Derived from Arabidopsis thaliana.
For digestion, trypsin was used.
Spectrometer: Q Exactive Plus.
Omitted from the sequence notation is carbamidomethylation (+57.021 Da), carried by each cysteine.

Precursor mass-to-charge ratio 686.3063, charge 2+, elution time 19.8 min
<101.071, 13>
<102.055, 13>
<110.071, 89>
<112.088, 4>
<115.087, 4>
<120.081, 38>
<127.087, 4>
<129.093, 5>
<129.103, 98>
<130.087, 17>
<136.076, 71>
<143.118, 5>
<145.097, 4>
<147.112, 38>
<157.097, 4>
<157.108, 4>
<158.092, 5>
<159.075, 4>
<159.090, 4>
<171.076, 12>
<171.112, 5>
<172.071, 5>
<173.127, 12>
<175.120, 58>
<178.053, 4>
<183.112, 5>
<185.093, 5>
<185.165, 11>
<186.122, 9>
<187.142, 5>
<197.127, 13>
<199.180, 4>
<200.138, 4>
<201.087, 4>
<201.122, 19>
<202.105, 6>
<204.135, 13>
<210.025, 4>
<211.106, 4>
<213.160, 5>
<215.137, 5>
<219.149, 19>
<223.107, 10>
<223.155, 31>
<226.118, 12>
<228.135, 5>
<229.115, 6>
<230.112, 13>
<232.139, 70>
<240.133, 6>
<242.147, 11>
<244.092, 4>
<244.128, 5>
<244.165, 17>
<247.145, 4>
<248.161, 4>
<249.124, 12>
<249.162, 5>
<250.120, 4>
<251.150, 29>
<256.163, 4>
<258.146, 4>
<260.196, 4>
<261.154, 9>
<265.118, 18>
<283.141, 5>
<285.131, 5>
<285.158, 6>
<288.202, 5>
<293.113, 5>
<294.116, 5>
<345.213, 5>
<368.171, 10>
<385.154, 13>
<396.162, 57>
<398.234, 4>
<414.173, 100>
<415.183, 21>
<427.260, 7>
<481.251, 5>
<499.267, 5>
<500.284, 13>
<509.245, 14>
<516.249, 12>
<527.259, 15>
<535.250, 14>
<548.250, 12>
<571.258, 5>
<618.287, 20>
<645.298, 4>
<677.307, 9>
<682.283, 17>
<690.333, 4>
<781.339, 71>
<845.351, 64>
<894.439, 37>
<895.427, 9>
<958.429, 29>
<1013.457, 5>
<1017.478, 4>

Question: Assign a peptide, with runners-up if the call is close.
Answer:
  EFHIYM(+15.99)TSDGR (0.99)

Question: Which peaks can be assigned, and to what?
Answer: 414.173 b3; 110.071 Imm-H; 136.076 Imm-Y; 232.139 y2; 845.351 y7; 175.120 y1; 396.162 b3-H2O; 120.081 Imm-F; 894.439 y8-CH4SO; 223.155 internal HI-CO; 251.150 internal HI; 958.429 y8; 618.287 y6-CH4SO; 682.283 y6; 527.259 b4; 509.245 b4-H2O; 535.250 y5; 102.055 a1; 548.250 y9(2+); 516.249 y9-CH4SO(2+); 249.124 a2; 677.307 parent-H2O(2+); 158.092 y1-NH3; 499.267 a4; 112.088 Imm-R-NH3; 690.333 b5; 157.108 y1-H2O

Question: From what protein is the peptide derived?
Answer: Aspartate aminotransferase, cytoplasmic isozyme 1 (ASP2, P46645), residues 369 to 379; it is shared, with other genes numbering 1.

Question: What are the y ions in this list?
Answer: y1, y2, y5, y6, y7, y8 and y9.

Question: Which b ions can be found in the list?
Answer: b3, b4 and b5.